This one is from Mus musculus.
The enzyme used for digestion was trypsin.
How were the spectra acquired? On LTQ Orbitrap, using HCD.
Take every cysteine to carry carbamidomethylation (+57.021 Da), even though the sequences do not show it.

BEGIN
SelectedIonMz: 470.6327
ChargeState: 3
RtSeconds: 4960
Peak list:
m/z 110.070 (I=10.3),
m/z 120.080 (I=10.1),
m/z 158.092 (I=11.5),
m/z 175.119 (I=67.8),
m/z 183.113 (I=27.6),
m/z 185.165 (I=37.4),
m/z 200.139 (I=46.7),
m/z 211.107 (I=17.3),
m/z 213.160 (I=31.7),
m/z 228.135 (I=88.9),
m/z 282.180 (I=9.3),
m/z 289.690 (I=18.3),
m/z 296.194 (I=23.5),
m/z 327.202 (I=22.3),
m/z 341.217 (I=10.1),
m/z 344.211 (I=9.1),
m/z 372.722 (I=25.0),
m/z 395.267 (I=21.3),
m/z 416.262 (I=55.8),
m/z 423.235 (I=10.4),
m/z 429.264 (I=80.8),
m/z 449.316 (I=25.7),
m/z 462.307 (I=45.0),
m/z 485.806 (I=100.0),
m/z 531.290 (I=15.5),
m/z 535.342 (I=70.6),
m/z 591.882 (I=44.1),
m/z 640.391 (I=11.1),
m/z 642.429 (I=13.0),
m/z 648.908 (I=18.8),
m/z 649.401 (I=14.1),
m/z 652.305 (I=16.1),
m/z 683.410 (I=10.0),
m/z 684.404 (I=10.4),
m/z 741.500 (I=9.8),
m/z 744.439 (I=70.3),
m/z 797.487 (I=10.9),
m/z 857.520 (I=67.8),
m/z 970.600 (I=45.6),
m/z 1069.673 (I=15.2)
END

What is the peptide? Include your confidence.
INLVILGK(+28.03)DGLAR
Match probability: 0.90

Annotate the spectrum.
485.806 is y9²⁺ | 228.135 is b2 | 429.264 is y8²⁺ | 535.342 is y10²⁺ | 744.439 is y7 | 175.119 is y1 | 857.520 is y8 | 416.262 is y4 | 200.139 is a2 | 970.600 is y9 | 591.882 is y11²⁺ | 185.165 is internal LV-CO | 213.160 is internal LV | 372.722 is y7²⁺ | 327.202 is internal NLV | 648.908 is y12²⁺ | 211.107 is b2-NH3 | 531.290 is y5 | 1069.673 is y10 | 158.092 is y1-NH3 | 640.391 is y12-NH3²⁺ | 341.217 is b3 | 344.211 is y6²⁺